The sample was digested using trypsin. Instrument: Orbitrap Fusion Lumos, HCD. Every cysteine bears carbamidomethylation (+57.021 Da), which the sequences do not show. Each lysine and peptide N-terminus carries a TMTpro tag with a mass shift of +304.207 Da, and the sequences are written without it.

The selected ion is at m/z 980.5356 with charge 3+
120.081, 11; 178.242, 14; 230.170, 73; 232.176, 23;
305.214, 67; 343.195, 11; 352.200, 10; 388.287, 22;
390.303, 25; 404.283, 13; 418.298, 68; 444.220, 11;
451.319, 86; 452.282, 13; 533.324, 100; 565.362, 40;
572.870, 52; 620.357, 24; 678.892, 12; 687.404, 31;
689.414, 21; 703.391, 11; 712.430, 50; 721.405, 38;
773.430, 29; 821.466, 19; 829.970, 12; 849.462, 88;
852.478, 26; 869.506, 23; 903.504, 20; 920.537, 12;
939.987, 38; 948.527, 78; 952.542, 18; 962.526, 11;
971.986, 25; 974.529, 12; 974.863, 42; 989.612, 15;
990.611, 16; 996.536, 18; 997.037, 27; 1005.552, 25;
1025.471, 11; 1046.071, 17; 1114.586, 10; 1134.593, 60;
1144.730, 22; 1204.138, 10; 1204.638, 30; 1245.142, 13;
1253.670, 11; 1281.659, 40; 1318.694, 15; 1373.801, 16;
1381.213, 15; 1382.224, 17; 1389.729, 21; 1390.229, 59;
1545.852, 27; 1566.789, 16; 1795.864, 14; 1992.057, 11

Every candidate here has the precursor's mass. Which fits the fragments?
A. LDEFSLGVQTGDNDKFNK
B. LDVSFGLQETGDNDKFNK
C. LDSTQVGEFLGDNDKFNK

Select C (LDSTQVGEFLGDNDKFNK). b and y ions with a match: 16 for A, 16 for B and 28 for C.

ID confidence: confident
Fragment ions: 451.319 -> y1 | 565.362 -> y2 | 712.430 -> y3 | 1144.730 -> y4 | 572.870 -> y4++ | 1373.801 -> y6 | 687.404 -> y6++ | 1545.852 -> y8 | 773.430 -> y8++ | 829.970 -> y9++ | 903.504 -> y10++ | 1992.057 -> y12 | 996.536 -> y12++ | 1046.071 -> y13++ | 1204.138 -> y16++ | 418.298 -> b1 | 533.324 -> b2 | 620.357 -> b3 | 721.405 -> b4 | 849.462 -> b5 | 948.527 -> b6 | 1005.552 -> b7 | 1134.593 -> b8 | 1281.659 -> b9 | 1566.789 -> b12 | 1795.864 -> b14 | 1114.586 -> b15++ | 1245.142 -> b17++ | 678.892 -> y6-NH3++ | 703.391 -> b4-H2O | 390.303 -> a1 | 821.466 -> a5 | 920.537 -> a6 | 1253.670 -> a9 | 974.529 -> prec-H2O+++ | 974.863 -> prec-NH3+++ | 120.081 -> immonium F | 305.214 -> whole tag | 997.037 -> y12++ iso1